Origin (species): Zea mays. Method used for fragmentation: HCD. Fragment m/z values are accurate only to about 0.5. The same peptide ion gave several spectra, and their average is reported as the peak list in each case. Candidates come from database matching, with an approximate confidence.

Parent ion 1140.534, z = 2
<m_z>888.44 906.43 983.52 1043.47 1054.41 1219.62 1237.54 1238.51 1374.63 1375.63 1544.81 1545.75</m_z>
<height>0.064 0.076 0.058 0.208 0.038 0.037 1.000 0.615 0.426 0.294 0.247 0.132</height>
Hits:
1. ADFDSTVGIHPSAAEEFVTMR, weak, 60%
2. other, weak, 40%
Annotation: 888.44 = b9-H2O; 906.43 = b9; 1043.47 = b10; 1219.62 = y11-H2O; 1237.54 = y11; 1238.51 = y11+i; 1374.63 = y12; 1375.63 = y12+i; 1544.81 = y14; 1545.75 = y14+i